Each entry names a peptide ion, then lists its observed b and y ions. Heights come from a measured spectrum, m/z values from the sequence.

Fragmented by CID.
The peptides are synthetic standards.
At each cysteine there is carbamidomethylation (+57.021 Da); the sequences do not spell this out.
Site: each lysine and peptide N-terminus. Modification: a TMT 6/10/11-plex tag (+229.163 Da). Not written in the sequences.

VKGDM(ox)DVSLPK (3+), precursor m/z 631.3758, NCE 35
376.276: 10 y1; 429.776: 140 b4²⁺; 473.328: 140 y2; 560.807: 130 b6²⁺
586.413: 10 y3; 603.815: 30 y9²⁺; 610.341: 1000 b7²⁺; 653.857: 50 b8²⁺
673.445: 40 y4; 710.400: 40 b9²⁺; 772.513: 60 y5; 782.444: 10 y10²⁺
1034.575: 20 y7

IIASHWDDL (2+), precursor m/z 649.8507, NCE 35
343.254: 20 b1; 362.156: 40 y3; 376.237: 150 b5²⁺; 456.338: 40 b2
469.276: 130 b6²⁺; 526.790: 320 b7²⁺; 527.375: 400 b3; 548.235: 60 y4
584.303: 1000 b8²⁺; 614.407: 110 b4; 685.294: 30 y5; 751.466: 230 b5
772.326: 20 y6; 843.363: 10 y7; 956.447: 20 y8

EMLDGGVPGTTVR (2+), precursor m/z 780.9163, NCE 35
359.213: 150 b1; 490.253: 170 b2; 533.304: 10 y5; 603.337: 110 b3
630.357: 300 y6; 718.364: 930 b4; 729.425: 30 y7; 786.447: 10 y8
832.407: 210 b6; 843.468: 1000 y9; 931.476: 460 b7; 958.495: 170 y10
1028.528: 10 b8; 1071.579: 110 y11; 1085.550: 10 b9; 1186.598: 20 b10
1202.620: 130 y12; 1287.645: 10 b11; 1386.714: 30 b12

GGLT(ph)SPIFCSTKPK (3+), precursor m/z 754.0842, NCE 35
344.213: 20 b2; 376.276: 90 y1; 415.797: 20 y3²⁺; 457.297: 40 b3
466.321: 30 y4²⁺; 473.328: 240 y2; 509.837: 40 y5²⁺; 589.852: 60 y6²⁺
638.311: 30 b4; 663.386: 120 y7²⁺; 719.928: 30 y8²⁺; 725.343: 110 b5
768.455: 150 y9²⁺; 811.971: 1000 y10²⁺; 830.586: 40 y3; 894.462: 80 b12²⁺
902.478: 20 y11²⁺; 931.634: 20 y4; 935.480: 30 b7; 959.020: 20 y12²⁺
987.530: 20 y13²⁺; 1018.666: 50 y5; 1178.697: 30 y6; 1325.765: 10 y7

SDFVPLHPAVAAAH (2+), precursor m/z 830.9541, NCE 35
298.151: 10 y3; 317.202: 10 b1; 369.188: 40 y4; 387.206: 10 y8²⁺
432.229: 130 b2; 443.748: 20 y9²⁺; 468.257: 20 y5; 513.284: 140 b7²⁺
539.294: 20 y6; 561.811: 20 b8²⁺; 579.298: 80 b3; 597.329: 200 b9²⁺
615.343: 30 y12²⁺; 636.346: 330 y7; 646.864: 360 b10²⁺; 672.857: 10 y13²⁺
678.366: 350 b4; 682.382: 570 b11²⁺; 717.901: 1000 b12²⁺; 753.419: 900 b13²⁺
773.405: 50 y8; 775.419: 60 b5; 888.503: 130 b6; 983.542: 200 y10
1025.562: 430 b7; 1082.611: 20 y11; 1193.652: 60 b9; 1229.679: 60 y12
1292.720: 50 b10; 1363.757: 50 b11; 1434.794: 30 b12; 1505.831: 70 b13

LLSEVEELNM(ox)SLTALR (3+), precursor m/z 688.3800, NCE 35
230.648: 284 y4²⁺; 288.203: 284 y2; 343.254: 239 b1; 359.240: 507 y3
404.223: 45 y7²⁺; 456.338: 60 b2; 460.288: 1000 y4; 461.245: 478 y8²⁺
517.787: 164 y9²⁺; 543.370: 60 b3; 573.372: 418 y5; 582.308: 224 y10²⁺
646.829: 209 y11²⁺; 660.404: 866 y6; 672.413: 463 b4; 696.364: 15 y12²⁺
760.885: 30 y13²⁺; 771.481: 373 b5; 807.439: 239 y7; 900.524: 328 b6
921.482: 492 y8; 1029.567: 552 b7; 1034.566: 478 y9; 1142.651: 224 b8
1163.609: 60 y10; 1256.694: 60 b9